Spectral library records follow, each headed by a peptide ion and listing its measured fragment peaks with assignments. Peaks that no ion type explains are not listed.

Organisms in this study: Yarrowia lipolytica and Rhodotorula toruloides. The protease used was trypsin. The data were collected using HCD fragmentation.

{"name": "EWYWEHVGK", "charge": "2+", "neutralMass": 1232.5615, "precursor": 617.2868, "mzs": [110.070, 129.102, 136.075, 159.091, 204.134, 298.119, 440.258, 459.728, 569.305, 608.287, 755.383, 918.449], "intensities": [29, 30, 74, 23, 26, 18, 29, 23, 31, 100, 64, 66], "ann": ["H immonium", "y_1-H2O", "Y immonium", "W immonium", "y_2", "b_2-H2O", "y_4", "y_7²⁺", "y_5", "parent-H2O²⁺", "y_6", "y_7"]}
Assignment confidence: 0.99

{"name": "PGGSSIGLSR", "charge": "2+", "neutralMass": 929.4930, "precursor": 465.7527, "mzs": [155.081, 158.091, 175.118, 212.103, 457.244, 545.339, 632.374, 702.375, 719.397, 776.426, 833.447], "intensities": [15, 10, 45, 11, 12, 15, 17, 16, 11, 32, 100], "ann": ["b_2", "y_1-NH3", "y_1", "b_3", "parent-NH3²⁺", "y_5", "y_6", "y_7-NH3", "y_7", "y_8", "y_9"]}
Assignment confidence: 0.99